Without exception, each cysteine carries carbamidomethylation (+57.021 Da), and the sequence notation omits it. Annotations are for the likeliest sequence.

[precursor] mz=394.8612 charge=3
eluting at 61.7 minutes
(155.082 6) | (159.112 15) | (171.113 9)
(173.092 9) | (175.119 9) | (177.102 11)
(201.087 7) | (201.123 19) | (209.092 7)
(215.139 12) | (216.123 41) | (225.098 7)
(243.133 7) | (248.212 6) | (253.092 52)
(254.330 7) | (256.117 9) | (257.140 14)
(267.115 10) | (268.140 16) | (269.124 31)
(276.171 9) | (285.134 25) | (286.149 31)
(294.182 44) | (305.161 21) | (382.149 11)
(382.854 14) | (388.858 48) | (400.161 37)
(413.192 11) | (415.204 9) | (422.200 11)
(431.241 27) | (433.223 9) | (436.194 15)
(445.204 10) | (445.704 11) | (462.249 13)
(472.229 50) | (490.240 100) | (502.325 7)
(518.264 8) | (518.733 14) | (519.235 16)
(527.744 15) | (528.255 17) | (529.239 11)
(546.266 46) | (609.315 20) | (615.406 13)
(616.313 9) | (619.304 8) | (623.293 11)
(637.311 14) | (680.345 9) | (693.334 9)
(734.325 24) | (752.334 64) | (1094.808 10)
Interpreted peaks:
294.182  y2 +FK
431.241  y3 +H
216.123  y3++
546.266  y4 +D
693.334  y5 +F
286.149  b2 +ER
433.223  b3 +F
490.240  b4 +G
637.311  b5 +F
752.334  b6 +D
445.204  b7++ +H
518.733  b8++ +F
276.171  y2-H2O
528.255  y4-H2O
529.239  y4-NH3
518.264  y8-H2O++
268.140  b2-H2O
269.124  b2-NH3
415.204  b3-H2O
472.229  b4-H2O
619.304  b5-H2O
734.325  b6-H2O
436.194  b7-H2O++
462.249  a4
609.315  a5
388.858  parent-H2O+++
225.098  internal DH-CO
253.092  internal DH
257.140  internal HF-CO
285.134  internal HF
400.161  internal FDH
445.704  b7++ M+1
519.235  b8++ M+1
Putative IDs:
  ERFGFDHFK - 99%
Elemental formula: C56H75N15O14
Calculated monoisotopic mass: 1181.5618 Da
Precursor error: -0.0 ppm
Explained intensity: 75%
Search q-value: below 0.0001
Source protein: Phosphoenolpyruvate synthase (ppsA, O67899)

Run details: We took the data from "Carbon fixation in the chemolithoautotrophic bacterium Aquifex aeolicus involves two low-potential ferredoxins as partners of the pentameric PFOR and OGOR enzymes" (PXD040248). Source organism: Aquifex aeolicus. Recorded for this sample: strain: VF5; material: cells; medium: SME mineral medium with H2/CO2 and thiosulfate; time: late exponential phase; extract: soluble fraction. The sample was digested using trypsin. Acquisition details: instrument Q Exactive, fragmentation HCD.